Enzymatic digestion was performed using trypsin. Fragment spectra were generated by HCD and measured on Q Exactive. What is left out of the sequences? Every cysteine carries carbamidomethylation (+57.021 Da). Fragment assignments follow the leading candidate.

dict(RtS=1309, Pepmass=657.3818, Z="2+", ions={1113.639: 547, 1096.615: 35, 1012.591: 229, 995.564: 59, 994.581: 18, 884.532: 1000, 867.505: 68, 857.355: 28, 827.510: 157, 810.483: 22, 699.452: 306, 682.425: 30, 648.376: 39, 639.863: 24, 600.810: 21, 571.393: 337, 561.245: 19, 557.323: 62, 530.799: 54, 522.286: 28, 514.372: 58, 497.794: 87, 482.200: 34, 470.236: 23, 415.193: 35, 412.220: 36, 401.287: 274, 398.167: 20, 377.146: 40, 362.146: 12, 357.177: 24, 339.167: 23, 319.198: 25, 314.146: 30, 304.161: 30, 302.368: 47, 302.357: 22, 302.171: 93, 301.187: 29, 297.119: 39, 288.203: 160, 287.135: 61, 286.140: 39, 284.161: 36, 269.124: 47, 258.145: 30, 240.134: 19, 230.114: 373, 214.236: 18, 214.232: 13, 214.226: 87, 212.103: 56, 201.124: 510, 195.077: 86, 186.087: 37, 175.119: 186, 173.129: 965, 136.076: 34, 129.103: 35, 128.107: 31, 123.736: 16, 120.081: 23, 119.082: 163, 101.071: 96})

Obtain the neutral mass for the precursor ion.
In daltons, 1312.749, from (m/z − 1.00728) × 2.

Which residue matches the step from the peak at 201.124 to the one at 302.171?
The peaks are 101.047 apart, matching threonine (T) with residue mass 101.048.

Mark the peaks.
175.119 is y1 | 288.203 is y2 | 401.287 is y3 | 514.372 is y4 | 571.393 is y5 | 699.452 is y6 | 827.510 is y7 | 884.532 is y8 | 1012.591 is y9 | 1113.639 is y10 | 557.323 is y10^2 | 201.124 is b2 | 302.171 is b3 | 682.425 is y6-17 | 810.483 is y7-17 | 867.505 is y8-17 | 995.564 is y9-17 | 1096.615 is y10-17 | 284.161 is b3-18 | 412.220 is b4-18 | 173.129 is a2 | 648.376 is precursor-18^2 | 186.087 is int QG | 212.103 is int TQ-18 | 230.114 is int TQ | 269.124 is int TQG-18 | 287.135 is int TQG | 314.146 is int QGQ | 415.193 is int TQGQ | 101.071 is imm(Q)

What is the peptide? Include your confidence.
1. TVTQGQQGIILR	near certain, 99%